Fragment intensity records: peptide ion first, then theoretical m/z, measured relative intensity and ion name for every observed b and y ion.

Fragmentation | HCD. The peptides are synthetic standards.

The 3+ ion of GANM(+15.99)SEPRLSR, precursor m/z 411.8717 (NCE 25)
129.066:0.18 b2
175.119:0.03 y1
243.109:0.05 b3
314.698:0.60 y5++
375.235:0.01 y3
379.219:0.07 y6++
390.144:0.03 b4
422.735:0.52 y7++
496.253:0.39 y8++
553.275:1.00 y9++
628.389:0.01 y5

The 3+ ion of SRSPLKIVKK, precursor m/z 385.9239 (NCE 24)
147.113:0.29 y1
214.616:0.03 b4++
244.140:0.03 b2
244.184:0.13 y4++
275.208:0.11 y2
308.231:0.14 y5++
331.172:0.12 b3
335.206:0.03 b6++
374.276:0.22 y3
391.748:0.29 b7++
441.282:0.17 b8++
487.360:0.60 y4
505.329:0.45 b9++
541.309:1.00 b5
615.455:0.24 y5
669.404:0.31 b6
782.488:0.08 b7
881.557:0.18 b8

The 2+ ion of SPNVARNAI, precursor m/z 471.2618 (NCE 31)
132.102:0.08 y1
185.092:0.25 b2
203.139:0.03 y2
299.135:0.10 b3
313.174:0.01 b6++
317.182:0.01 y3
322.198:0.01 y6++
398.203:0.07 b4
405.714:0.04 b8++
427.746:0.33 y8++
469.241:0.01 b5
473.283:0.12 y4
544.320:0.84 y5
625.342:0.03 b6
643.389:0.54 y6
739.385:0.06 b7
757.432:1.00 y7
810.422:0.05 b8
854.484:0.06 y8

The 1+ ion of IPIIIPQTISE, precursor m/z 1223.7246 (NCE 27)
211.144:0.04 b2
235.092:0.01 y2
324.228:0.21 b3
437.312:0.56 b4
449.224:0.02 y4
550.396:0.37 b5
577.283:0.01 y5
647.449:0.02 b6
674.336:1.00 y6
775.508:0.04 b7
787.420:0.12 y7
876.555:0.07 b8
900.504:0.02 y8
989.639:0.09 b9
1076.671:0.02 b10
1110.641:0.01 y10